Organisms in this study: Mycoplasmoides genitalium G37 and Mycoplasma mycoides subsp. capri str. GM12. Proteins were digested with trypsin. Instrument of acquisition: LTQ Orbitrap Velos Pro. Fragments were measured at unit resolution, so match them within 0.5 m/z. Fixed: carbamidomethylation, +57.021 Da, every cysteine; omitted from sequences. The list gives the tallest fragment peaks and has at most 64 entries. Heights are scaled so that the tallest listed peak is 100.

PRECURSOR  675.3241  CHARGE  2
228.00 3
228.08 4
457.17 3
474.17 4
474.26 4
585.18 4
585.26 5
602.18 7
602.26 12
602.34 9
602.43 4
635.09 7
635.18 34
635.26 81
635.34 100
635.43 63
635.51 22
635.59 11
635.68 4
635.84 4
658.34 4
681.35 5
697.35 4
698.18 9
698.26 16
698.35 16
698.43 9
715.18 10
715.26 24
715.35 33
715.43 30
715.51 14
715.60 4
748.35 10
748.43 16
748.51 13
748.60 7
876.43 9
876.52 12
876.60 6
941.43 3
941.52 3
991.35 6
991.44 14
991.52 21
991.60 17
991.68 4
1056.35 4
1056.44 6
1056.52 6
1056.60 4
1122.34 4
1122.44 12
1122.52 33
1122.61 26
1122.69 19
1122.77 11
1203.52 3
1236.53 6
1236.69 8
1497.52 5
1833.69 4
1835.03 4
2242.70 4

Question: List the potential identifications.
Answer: INMDQIPEDFK - near certain

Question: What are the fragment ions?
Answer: 635.34 is y5; 715.35 is b6; 1122.52 is y9; 991.52 is y8; 698.35 is b6-NH3; 748.43 is y6; 602.26 is b5; 876.52 is y7; 1236.69 is y10; 1056.44 is b9; 585.26 is b5-NH3; 228.08 is b2; 474.17 is b4; 697.35 is b6-H2O; 941.43 is b8; 1203.52 is b10; 457.17 is b4-NH3

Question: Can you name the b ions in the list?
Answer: b2, b4, b5, b6, b8, b9 and b10.